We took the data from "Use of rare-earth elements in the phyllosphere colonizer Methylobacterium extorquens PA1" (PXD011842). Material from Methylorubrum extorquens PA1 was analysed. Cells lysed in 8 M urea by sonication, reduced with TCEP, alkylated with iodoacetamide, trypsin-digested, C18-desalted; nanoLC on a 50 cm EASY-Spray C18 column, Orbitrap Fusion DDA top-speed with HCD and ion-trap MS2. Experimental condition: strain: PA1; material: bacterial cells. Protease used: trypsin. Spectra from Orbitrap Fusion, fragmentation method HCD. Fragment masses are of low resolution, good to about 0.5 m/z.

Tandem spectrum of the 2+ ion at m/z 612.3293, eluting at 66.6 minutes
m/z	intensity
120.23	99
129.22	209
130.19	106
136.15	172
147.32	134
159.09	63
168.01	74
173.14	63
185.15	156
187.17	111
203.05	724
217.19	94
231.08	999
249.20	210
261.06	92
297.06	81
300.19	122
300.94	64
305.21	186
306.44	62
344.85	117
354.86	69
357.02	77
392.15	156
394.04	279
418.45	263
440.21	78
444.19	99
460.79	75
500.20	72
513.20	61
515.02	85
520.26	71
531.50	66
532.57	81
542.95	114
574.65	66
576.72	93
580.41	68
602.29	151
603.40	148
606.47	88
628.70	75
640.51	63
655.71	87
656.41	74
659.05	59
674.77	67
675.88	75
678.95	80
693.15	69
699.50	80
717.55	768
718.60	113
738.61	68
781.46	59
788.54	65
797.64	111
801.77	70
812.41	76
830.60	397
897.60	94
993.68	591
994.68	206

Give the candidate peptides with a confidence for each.
1. TEYLDAIISAK [99%]

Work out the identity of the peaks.
147.32 (y1); 305.21 (y3); 418.45 (y4); 531.50 (y5); 602.29 (y6); 717.55 (y7); 830.60 (y8); 993.68 (y9); 231.08 (b2); 394.04 (b3); 129.22 (y1-H2O); 699.50 (y7-H2O); 788.54 (b7-H2O); 203.05 (a2); 136.15 (immonium Y); 718.60 (y7 M+1); 994.68 (y9 M+1)

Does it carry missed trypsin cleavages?
No missed cleavages.

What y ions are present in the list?
y1, y3, y4, y5, y6, y7, y8 and y9.

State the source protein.
Gamma-glutamyl phosphate reductase (proA, A9W6Q2), residues 326 to 336.

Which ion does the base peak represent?
m/z 231.08 is b2: the first 2 residues (TE), charge 1+.